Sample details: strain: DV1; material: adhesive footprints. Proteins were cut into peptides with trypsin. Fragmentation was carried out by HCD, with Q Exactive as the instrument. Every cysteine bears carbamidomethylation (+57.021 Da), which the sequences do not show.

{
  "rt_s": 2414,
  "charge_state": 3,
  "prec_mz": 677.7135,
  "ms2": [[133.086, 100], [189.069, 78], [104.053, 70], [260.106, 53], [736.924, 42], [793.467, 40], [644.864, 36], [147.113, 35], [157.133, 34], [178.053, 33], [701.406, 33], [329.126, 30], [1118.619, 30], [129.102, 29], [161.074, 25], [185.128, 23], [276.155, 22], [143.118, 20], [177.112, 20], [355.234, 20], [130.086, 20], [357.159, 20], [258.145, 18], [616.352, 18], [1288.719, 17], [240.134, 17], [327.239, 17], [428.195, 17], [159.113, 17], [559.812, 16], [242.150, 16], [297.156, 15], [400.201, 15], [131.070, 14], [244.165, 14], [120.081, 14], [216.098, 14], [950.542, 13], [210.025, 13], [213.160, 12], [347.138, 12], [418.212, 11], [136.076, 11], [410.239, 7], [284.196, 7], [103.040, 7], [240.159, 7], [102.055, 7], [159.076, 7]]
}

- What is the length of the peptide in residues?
  The peptide is 21 residues long.

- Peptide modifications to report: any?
  No, none to report.

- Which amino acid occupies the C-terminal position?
  It is lysine (K).

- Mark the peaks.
  m/z 147.113: y1 +K
m/z 276.155: y2 +E
m/z 1118.619: y11
m/z 559.812: y11(2+)
m/z 616.352: y12(2+) +I
m/z 1288.719: y13 +G
m/z 644.864: y13(2+)
m/z 701.406: y14(2+) +L
m/z 736.924: y15(2+) +A
m/z 793.467: y16(2+) +L
m/z 950.542: y20(2+)
m/z 189.069: b2 +MG
m/z 260.106: b3 +A
m/z 347.138: b4 +S
m/z 129.102: y1-18
m/z 130.086: y1-17
m/z 258.145: y2-18
m/z 329.126: b4-18
m/z 428.195: b5-18
m/z 161.074: a2
m/z 157.133: internal LA-28
m/z 159.076: internal AS
m/z 185.128: internal LA
m/z 213.160: internal VL
m/z 216.098: internal GAS
m/z 242.150: internal ALG
m/z 284.196: internal VLA
m/z 355.234: internal LALG
m/z 102.055: E immonium
m/z 104.053: M immonium

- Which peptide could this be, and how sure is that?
  MGASVLALGIGTGISRSALEK
Assignment confidence: 99%

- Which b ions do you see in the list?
  b2, b3 and b4.